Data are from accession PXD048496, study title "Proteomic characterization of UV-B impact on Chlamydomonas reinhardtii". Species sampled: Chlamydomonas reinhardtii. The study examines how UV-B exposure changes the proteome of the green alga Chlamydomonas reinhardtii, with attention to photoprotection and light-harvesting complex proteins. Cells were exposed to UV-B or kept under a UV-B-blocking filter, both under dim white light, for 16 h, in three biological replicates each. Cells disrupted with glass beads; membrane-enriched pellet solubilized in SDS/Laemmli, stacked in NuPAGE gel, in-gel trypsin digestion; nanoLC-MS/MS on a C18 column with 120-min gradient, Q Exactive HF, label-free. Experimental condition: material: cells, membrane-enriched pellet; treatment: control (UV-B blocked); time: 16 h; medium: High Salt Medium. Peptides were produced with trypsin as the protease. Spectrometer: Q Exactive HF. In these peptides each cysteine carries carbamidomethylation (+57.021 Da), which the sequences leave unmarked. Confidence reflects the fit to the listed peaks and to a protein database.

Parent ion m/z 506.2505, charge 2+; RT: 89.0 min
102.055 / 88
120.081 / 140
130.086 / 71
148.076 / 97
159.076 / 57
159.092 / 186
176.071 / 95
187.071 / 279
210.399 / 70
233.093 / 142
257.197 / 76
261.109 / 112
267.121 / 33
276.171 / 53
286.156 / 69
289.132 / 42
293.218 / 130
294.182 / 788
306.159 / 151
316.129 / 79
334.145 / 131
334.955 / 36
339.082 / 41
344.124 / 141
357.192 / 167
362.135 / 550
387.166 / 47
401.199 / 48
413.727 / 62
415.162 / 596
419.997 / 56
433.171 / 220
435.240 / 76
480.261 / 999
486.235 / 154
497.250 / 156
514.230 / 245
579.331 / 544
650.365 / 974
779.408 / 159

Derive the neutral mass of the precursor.
Taking the proton mass 1.00728 off the m/z and then multiplying by 2 gives 1010.486 Da.

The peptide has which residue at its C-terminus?
Lysine [K].

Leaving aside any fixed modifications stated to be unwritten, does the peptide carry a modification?
Yes (formylation on the N-terminus).

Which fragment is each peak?
y2 = 294.182 | y3 = 480.261 | y4 = 579.331 | y5 = 650.365 | y6 = 779.408 | b1 = 176.071 | b2 = 233.093 | b3 = 362.135 | b4 = 433.171 | y1-NH3 = 130.086 | y2-H2O = 276.171 | b3-H2O = 344.124 | b4-H2O = 415.162 | b5-H2O = 514.230 | a1 = 148.076 | precursor-H2O²⁺ = 497.250 | int(GE-CO) = 159.076 | int(GE) = 187.071 | int(VW) = 286.156 | int(AVW) = 357.192 | int(EAVW) = 486.235 | imm. E = 102.055 | imm. F = 120.081 | imm. W = 159.092

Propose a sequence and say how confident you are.
(fo)-FGEAVWFK (prob. 0.90)

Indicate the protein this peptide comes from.
Chlorophyll a-b binding protein of LHCII type I, chloroplastic (cabII-1, P14273), residues 113 to 120 (not unique: other genes encoding it, 11).

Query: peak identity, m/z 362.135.
m/z 362.135 represents b3, namely the first 3 residues (FGE), charge 1+.